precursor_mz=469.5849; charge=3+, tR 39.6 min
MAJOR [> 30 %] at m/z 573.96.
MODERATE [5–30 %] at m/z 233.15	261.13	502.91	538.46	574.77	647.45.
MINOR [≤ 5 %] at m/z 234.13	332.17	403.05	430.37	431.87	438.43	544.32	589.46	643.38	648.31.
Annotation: y9++ = 502.91 | y10++ +A = 538.46 | y11++ +A = 573.96 | y12++ +F = 647.45 | b2 +LF = 261.13 | a2 = 233.15
Top candidate: LFAAEAASDVTRR, 99%
Mods: none
Chemical formula: C60H99N19O20
Monoisotopic mass: 1405.7314 Da
Backbone bonds with an ion: 4 of 12
Neutral mass: 1405.733 Da
Residues whose order the peaks leave open: E5-R13

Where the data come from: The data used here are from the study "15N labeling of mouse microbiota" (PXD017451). Sample details: organism: Mus musculus gut microbiota; material: stool; treatment: 15N-labelled diet; mixture: labelled sample plus unlabelled day 0 reference. The digest was prepared with trypsin. Setup: LTQ Orbitrap Elite, CID. MS2 resolution: low (0.5 m/z tolerance).